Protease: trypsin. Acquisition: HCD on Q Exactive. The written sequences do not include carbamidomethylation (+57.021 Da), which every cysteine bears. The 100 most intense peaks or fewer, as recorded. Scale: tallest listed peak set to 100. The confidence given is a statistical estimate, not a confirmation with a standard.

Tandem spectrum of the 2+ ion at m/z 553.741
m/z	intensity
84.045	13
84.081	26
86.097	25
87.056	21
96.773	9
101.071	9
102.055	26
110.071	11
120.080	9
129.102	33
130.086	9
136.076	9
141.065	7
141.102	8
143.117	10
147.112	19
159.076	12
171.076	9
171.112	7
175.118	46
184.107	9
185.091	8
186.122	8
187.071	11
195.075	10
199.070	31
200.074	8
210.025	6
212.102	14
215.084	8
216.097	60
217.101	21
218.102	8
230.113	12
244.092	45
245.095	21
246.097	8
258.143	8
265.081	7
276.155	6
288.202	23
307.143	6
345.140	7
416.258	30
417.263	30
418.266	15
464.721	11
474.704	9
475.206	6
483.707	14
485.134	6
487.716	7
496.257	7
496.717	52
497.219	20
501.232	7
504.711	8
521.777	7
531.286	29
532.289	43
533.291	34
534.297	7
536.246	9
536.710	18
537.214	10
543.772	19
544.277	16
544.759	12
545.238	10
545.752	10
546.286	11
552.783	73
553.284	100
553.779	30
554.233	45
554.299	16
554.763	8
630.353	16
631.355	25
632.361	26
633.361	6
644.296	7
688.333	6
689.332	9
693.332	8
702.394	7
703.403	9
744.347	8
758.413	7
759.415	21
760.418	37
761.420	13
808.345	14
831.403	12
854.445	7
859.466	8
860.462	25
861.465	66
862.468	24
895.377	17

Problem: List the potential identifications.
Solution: NPSDM[Oxidation]EEIR
Match confidence: very high, 99%
Alternative assignments: none

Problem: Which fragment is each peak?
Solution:
y1 +R 175.118
y2 +I 288.202
y4 +EE 546.286
y6 +DM[Oxidation] 808.345
y7 +S 895.377
y8++ +P 496.717
b2 +NP 212.102
y6-CH4SO 744.347
y8-CH4SO++ 464.721
y8-H2O++ 487.716
b2-NH3 195.075
a1 87.056
a2 184.107
immonium E-H2O 84.045
immonium L/I 86.097
immonium E 102.055
y8++ iso1 497.219

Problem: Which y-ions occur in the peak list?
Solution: y1, y2, y4, y6, y7 and y8.

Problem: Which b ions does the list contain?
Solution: b2.